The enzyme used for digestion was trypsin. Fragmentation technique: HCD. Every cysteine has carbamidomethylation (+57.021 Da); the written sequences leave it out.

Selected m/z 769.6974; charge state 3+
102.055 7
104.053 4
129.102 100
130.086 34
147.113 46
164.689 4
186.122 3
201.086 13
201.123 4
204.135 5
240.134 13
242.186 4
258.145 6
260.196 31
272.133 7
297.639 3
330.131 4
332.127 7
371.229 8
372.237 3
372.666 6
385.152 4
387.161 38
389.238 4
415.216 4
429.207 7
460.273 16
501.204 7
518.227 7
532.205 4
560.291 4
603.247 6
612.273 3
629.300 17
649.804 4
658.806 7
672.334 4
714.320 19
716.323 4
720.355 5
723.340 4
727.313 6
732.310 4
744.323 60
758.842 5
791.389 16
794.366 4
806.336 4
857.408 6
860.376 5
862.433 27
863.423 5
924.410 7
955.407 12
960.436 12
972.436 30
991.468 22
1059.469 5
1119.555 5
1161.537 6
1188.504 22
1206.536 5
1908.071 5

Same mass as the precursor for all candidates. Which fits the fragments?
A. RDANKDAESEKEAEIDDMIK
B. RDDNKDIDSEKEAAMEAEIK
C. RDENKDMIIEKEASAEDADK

B, that is, RDDNKDIDSEKEAAMEAEIK. Matching b and y ions: 4 for A, 25 for B and 2 for C.

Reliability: 99%
Matched peaks: 129.10 = y1-18, 744.32 = b6, 147.11 = y1, 387.16 = b3, 130.09 = y1-17, 260.20 = y2, 972.44 = b8, 862.43 = y8, 991.47 = y9, 1188.50 = b10, 714.32 = b12-18(2+), 629.30 = b5, 791.39 = y7, 460.27 = y4, 240.13 = internal EK-18, 201.09 = internal EA, 955.41 = b8-17, 371.23 = y3-18, 429.21 = b7(2+), 272.13 = b2, 332.13 = internal AME, 102.06 = imm E, 501.20 = b4, 658.81 = b11(2+), 924.41 = b16(2+), 857.41 = b7, 258.15 = internal EK, 372.67 = b6(2+), 720.36 = y6, 1119.56 = y10, 1059.47 = b9, 758.84 = b13(2+), 794.37 = b14(2+), 104.05 = imm M, 560.29 = y10(2+), 330.13 = internal EAE, 242.19 = y2-18, 389.24 = y3, 649.80 = b11-18(2+), 612.27 = b5-17